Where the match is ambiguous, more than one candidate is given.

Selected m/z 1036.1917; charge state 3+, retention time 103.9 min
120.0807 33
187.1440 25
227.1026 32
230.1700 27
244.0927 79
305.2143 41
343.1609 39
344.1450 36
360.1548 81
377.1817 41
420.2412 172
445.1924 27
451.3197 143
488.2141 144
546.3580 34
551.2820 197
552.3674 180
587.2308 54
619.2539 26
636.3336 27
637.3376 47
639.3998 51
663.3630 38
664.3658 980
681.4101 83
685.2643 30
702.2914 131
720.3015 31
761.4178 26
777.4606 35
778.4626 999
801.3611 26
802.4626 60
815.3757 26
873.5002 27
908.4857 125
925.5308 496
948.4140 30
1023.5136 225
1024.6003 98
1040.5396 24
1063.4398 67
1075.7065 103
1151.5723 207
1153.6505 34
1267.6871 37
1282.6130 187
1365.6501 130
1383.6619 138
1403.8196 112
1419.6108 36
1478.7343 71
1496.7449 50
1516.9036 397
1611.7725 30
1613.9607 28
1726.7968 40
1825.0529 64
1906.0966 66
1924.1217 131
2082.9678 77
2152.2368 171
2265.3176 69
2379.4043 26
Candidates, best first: {"[TMTpro]-N[Deamidated]MIPFDQMTIDDLNEVFPETK[TMTpro]": 0.99}
Formula: C126[13C]14H218N26[15N]4O44S2
Precursor error: -0.1 ppm
Explained intensity: 73%
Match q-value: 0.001
Organism: Rattus norvegicus
Order not fixed by the main ion series: none
Ion assignments: 451.3197 y(1) +K[TMTpro], 552.3674 y(2) +T, 681.4101 y(3) +E, 778.4626 y(4) +P, 925.5308 y(5) +F, 1024.6003 y(6) +V, 1153.6505 y(7) +E, 1267.6871 y(8) +N, 420.2412 b(1) +[TMTpro]-N[Deamidated], 551.2820 b(2) +M, 664.3658 b(3) +I, 761.4178 b(4) +P, 908.4857 b(5) +F, 1023.5136 b(6) +D, 1151.5723 b(7) +Q, 1282.6130 b(8) +M, 1383.6619 b(9) +T, 1496.7449 b(10) +I, 1611.7725 b(11) +D, 1726.7968 b(12) +D, 2082.9678 b(15) +LNE, 1365.6501 b(9)-H2O, 1478.7343 b(10)-H2O, 227.1026 internal PE, 244.0927 internal DQ, 343.1609 internal DLN, 344.1450 internal IDD, 360.1548 internal PFD, 445.1924 internal TIDD, 488.2141 internal PFDQ, 619.2539 internal PFDQM, 720.3015 internal PFDQMT, 120.0807 immonium F, 305.2143 cleaved tag

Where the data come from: Sampled organism(s): Rattus norvegicus. Conditions of this sample: material: hippocampus; time: aged (70 weeks old at start); tmt mix: ethanol gavage and water gavage rats; fraction: 22. The proteins were cleaved with trypsin. Which instrument? Q Exactive HF.